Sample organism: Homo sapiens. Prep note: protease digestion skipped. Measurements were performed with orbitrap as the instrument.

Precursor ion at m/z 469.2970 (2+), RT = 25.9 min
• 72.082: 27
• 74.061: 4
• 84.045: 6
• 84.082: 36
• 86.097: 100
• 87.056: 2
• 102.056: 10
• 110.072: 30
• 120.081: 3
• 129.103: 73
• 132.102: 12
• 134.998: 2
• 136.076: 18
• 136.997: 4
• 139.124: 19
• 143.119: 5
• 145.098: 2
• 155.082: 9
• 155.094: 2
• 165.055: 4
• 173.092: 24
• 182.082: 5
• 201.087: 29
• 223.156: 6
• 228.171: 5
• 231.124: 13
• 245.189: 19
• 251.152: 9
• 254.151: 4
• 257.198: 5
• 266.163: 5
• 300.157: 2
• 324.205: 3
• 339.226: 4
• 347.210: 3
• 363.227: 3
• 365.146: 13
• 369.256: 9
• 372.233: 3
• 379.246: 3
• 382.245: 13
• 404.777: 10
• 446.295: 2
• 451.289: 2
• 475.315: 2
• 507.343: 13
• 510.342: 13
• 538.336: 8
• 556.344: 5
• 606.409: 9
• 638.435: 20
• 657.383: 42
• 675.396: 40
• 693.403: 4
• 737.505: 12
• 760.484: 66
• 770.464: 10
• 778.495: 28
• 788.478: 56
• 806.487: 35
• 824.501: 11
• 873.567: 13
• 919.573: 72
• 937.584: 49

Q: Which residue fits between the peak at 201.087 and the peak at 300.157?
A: Taking the difference yields 99.070, in agreement with valine (V), residue mass 99.068.

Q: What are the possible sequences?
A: EAVKKHIL (99%)

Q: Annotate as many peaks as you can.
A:
132.10  y1
245.19  y2
382.25  y3
510.34  y4
638.44  y5
737.51  y6
369.26  y6++
404.78  y7++
201.09  b2
300.16  b3
556.34  b5
693.40  b6
347.21  b6++
806.49  b7
538.34  b5-H2O
675.40  b6-H2O
788.48  b7-H2O
102.06  a1
173.09  a2
778.50  a7
937.58  precursor
223.16  int(HI-CO)
228.17  int(VK)
251.15  int(HI)
257.20  int(KK)
266.16  int(KH)
379.25  int(KHI)
507.34  int(KKHI)
72.08  imm(V)
84.05  imm(E-H2O)
84.08  imm(K-NH3)
86.10  imm(L/I)
110.07  imm(H)

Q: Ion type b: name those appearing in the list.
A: b2, b3, b5, b6 and b7.

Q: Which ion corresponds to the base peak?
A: The identity of the m/z 86.097 peak is imm(L/I): the immonium ion of leucine or isoleucine.